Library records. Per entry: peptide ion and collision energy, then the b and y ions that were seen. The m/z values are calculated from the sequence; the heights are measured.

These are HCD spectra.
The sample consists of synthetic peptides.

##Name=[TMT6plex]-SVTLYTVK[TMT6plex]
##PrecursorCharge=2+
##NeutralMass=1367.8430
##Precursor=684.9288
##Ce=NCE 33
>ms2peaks
317.202/669 b_1
376.276/979 y_1
416.271/679 b_2
475.344/410 y_2
517.318/759 b_3
576.392/779 y_3
630.402/839 b_4
739.455/999 y_4
793.466/599 b_5
852.539/460 y_5
894.513/539 b_6
953.587/729 y_6
993.582/290 b_7
1052.655/380 y_7
$$$$

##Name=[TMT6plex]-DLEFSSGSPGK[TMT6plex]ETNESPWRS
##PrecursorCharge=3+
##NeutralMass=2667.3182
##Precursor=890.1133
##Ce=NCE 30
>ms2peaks
345.197/999 b_1
632.315/999 y_5
808.915/999 y_12²⁺
1019.012/999 b_15²⁺
$$$$

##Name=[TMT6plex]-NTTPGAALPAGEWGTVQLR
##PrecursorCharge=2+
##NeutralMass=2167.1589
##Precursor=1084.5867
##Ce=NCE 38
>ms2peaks
175.119/430 y_1
288.203/90 y_2
344.213/909 b_1
416.262/110 y_3
445.261/999 b_2
515.330/90 y_4
546.308/959 b_3
616.378/50 y_5
673.399/140 y_6
700.383/220 b_5
771.420/430 b_6
842.457/599 b_7
859.478/370 y_7
955.541/380 b_8
988.521/40 y_8
1045.542/100 y_9
1116.580/60 y_10
1123.631/30 b_10
1213.632/519 y_11
1309.695/90 b_12
1326.716/90 y_12
1397.754/100 y_13
1468.791/60 y_14
1525.812/40 y_15
1622.865/250 y_16
1994.054/30 b_18
$$$$

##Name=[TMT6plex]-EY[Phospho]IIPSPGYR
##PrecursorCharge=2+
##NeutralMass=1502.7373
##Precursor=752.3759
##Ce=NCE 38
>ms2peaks
175.119/589 y_1
290.148/70 y_5²⁺
338.182/100 y_2
359.213/440 b_1
395.204/60 y_3
492.257/619 y_4
579.289/100 y_5
602.242/450 b_2
676.341/999 y_6
715.327/799 b_3
789.425/210 y_7
828.411/919 b_4
902.509/120 y_8
925.463/20 b_5
1012.495/80 b_6
1145.539/110 y_9
1166.570/30 b_8
$$$$

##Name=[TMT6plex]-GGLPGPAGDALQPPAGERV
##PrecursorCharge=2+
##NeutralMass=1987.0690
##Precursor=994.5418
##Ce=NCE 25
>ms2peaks
274.187/70 y_2
287.192/30 b_1
344.213/60 b_2
457.297/999 b_3
460.251/40 y_4
554.350/30 b_4
611.371/90 b_5
628.341/40 y_6
725.394/759 y_7
766.397/340 y_16²⁺
779.461/60 b_7
853.453/90 y_8
936.002/110 b_18²⁺
951.510/659 b_9
966.537/90 y_9
1022.547/30 b_10
1037.574/659 y_10
1135.631/110 b_11
1152.601/30 y_11
1209.622/50 y_12
1263.689/749 b_12
1360.742/30 b_13
1377.712/60 y_14
1434.734/50 y_15
1531.786/639 y_16
1714.896/20 b_17
$$$$

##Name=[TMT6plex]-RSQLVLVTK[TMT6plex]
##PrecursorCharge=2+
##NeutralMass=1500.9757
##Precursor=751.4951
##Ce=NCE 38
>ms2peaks
376.276/999 y_1
386.271/360 b_1
407.261/60 b_5²⁺
463.803/70 b_6²⁺
477.323/649 y_2
513.337/60 b_7²⁺
576.392/280 y_3
601.362/110 b_3
689.476/360 y_4
714.446/110 b_4
788.544/130 y_5
813.514/120 b_5
901.628/80 y_6
926.598/110 b_6
1025.667/130 b_7
1116.719/130 y_8
1126.715/60 b_8
$$$$

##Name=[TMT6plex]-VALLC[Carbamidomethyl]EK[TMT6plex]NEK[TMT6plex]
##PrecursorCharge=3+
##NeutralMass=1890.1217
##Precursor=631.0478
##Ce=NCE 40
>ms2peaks
329.239/849 b_1
376.276/999 y_1
400.276/849 b_2
488.813/200 y_4²⁺
505.318/240 y_2
513.360/739 b_3
553.335/70 y_5²⁺
619.361/410 y_3
626.444/370 b_4
633.350/300 y_6²⁺
636.891/80 b_7²⁺
689.892/280 y_7²⁺
693.913/90 b_8²⁺
746.434/330 y_8²⁺
758.434/210 b_9²⁺
781.952/599 y_9²⁺
786.474/160 b_5
915.517/210 b_6
1105.662/200 y_5
1265.692/220 y_6
1378.776/70 y_7
1562.898/90 y_9
$$$$

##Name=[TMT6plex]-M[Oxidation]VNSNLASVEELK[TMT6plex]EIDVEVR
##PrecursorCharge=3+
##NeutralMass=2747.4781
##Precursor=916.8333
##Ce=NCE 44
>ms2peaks
175.119/669 y_1
274.187/999 y_2
377.206/130 b_1
403.230/60 y_3
476.274/60 b_2
502.298/979 y_4
590.317/60 b_3
617.325/110 y_5
677.349/30 b_4
729.922/40 y_10²⁺
730.409/190 y_6
791.392/130 b_5
859.452/120 y_7
887.493/30 y_13²⁺
975.513/20 b_7
1186.647/50 y_19²⁺
1216.710/50 y_8
1329.794/50 y_9
1458.837/30 y_10
1587.879/50 y_11
1686.948/30 y_12
1845.017/30 y_14
$$$$

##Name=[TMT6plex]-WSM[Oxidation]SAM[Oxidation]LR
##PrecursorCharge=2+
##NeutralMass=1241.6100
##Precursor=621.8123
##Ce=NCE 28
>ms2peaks
175.119/999 y_1
288.203/160 y_2
416.250/859 b_1
503.282/250 b_2
506.276/210 y_4
593.308/180 y_5
737.349/110 b_4
808.386/300 b_5
955.422/320 b_6
1068.506/210 b_7
$$$$

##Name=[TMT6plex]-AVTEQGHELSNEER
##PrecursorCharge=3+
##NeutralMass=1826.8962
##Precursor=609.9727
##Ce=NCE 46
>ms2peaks
175.119/799 y_1
301.207/899 b_1
304.162/619 y_2
374.185/20 y_6²⁺
400.276/999 b_2
433.204/60 y_3
476.756/140 b_7²⁺
501.323/759 b_3
507.236/30 y_8²⁺
541.277/130 b_8²⁺
547.247/120 y_4
597.819/10 b_9²⁺
630.366/899 b_4
634.279/430 y_5
747.363/569 y_6
758.425/569 b_5
815.446/749 b_6
876.406/450 y_7
1013.465/70 y_8
1070.486/80 y_9
1198.545/20 y_10
$$$$

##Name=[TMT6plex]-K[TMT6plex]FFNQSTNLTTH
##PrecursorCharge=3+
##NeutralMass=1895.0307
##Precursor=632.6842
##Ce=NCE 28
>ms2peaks
156.077/999 y_1
257.124/380 y_2
294.218/20 b_1²⁺
358.172/110 y_3
367.752/40 b_2²⁺
441.286/50 b_3²⁺
471.256/30 y_4
498.308/60 b_4²⁺
562.337/130 b_5²⁺
585.299/10 y_5
587.428/20 b_1
605.853/140 b_6²⁺
656.377/190 b_7²⁺
713.398/709 b_8²⁺
769.940/400 b_9²⁺
773.379/20 y_7
820.464/330 b_10²⁺
870.988/170 b_11²⁺
881.565/10 b_3
995.608/20 b_4
$$$$

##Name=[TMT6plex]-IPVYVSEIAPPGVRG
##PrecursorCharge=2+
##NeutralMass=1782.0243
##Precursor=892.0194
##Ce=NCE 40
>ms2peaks
232.140/40 y_2
331.209/30 y_3
343.254/999 b_1
388.230/20 y_4
440.307/80 b_2
485.283/80 y_5
539.375/140 b_3
541.304/10 y_11²⁺
582.336/500 y_6
653.373/190 y_7
702.439/120 b_4
766.457/220 y_8
801.507/40 b_5
888.539/30 b_6
895.500/70 y_9
982.532/190 y_10
1017.582/60 b_7
1081.600/110 y_11
1130.666/20 b_8
1201.703/10 b_9
1244.663/150 y_12
1343.732/50 y_13
1440.785/789 y_14
$$$$